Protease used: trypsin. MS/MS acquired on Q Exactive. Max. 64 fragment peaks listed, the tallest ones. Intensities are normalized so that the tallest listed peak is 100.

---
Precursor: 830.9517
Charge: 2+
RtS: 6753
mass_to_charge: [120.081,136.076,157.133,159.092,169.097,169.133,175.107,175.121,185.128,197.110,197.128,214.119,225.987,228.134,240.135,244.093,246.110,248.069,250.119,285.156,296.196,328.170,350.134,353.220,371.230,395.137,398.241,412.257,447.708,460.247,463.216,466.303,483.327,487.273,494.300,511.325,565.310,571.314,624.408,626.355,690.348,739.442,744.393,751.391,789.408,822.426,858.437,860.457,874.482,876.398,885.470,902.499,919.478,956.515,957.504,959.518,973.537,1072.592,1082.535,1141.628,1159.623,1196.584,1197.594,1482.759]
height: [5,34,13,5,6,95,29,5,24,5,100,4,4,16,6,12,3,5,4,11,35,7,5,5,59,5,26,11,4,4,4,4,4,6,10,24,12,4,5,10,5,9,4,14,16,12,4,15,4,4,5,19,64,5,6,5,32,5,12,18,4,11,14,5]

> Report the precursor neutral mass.
It comes to 1659.889 Da, via (m/z − 1.00728) × 2.

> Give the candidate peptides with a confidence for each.
IAVNILDYAVSMPVVG
Match probability: 99%

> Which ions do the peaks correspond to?
136.08 is imm(Y), 157.13 is a2, 175.11 is y2, 185.13 is b2, 285.16 is AVN internal, 296.20 is PVV internal, 328.17 is MPV internal, 350.13 is DYA internal, 353.22 is y4-18, 371.23 is y4, 398.24 is b4, 463.22 is LDYA internal, 483.33 is a5, 494.30 is b5-17, 511.33 is b5, 624.41 is b6, 739.44 is b7, 885.47 is b8-17, 902.50 is b8, 956.52 is b9-17, 973.54 is b9, 1141.63 is b11-18

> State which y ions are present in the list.
y2 and y4.

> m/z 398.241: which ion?
The m/z 398.241 peak is b4, meaning the first 4 residues (IAVN), charge 1+.

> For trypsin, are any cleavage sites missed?
No, none.